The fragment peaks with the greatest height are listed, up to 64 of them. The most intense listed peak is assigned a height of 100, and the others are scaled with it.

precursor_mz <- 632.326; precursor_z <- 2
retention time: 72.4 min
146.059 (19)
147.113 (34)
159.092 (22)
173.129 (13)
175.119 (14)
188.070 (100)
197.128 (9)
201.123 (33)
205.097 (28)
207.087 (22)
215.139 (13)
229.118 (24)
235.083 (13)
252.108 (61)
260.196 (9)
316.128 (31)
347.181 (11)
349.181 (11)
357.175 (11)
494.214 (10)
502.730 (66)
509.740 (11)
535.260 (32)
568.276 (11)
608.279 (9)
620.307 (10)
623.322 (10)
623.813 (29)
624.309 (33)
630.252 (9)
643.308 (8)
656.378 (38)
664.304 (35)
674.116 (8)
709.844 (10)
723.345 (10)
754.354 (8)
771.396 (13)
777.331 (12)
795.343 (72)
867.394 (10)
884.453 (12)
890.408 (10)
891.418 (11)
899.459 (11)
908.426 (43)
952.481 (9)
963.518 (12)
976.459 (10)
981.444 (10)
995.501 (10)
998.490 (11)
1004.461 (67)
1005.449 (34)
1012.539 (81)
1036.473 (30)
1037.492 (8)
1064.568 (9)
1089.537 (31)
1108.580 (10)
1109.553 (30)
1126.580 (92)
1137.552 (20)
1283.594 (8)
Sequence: HNLQDFINIK, carrying a sodium ion in place of a proton (+21.982 Da) at an undetermined site, 90%
From protein: Microtubule-associated protein 1B (Map1b, P15205)
Protein's organism: Rattus norvegicus
Observed mass: 1262.637 Da
Peak assignments: y9 at 1126.580, y8 at 1012.539, b8 at 1004.461, b8^2+ at 502.730, b2 at 252.108, y1 at 147.113, prec-NH3^2+ isotope at 624.309, y9-NH3 at 1109.553, prec-NH3^2+ at 623.813, y6 at 771.396, b2-NH3 at 235.083, b6 at 777.331, y7 at 899.459, b7 isotope at 891.418, b3-H2O at 347.181, a8 at 976.459, prec-H2O^2+ at 623.322, y8-NH3 at 995.501, y9-H2O at 1108.580, b8-NH3^2+ at 494.214, b7 at 890.408, b5 at 630.252, y2 at 260.196

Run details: The sample comes from Rattus norvegicus. Conditions of this sample: material: beta cell line (insulinoma cells); extract: anti-FLAG co-immunoprecipitate, on-bead tryptic digest. The protease used was trypsin. Recorded with HCD fragmentation (instrument: Q Exactive).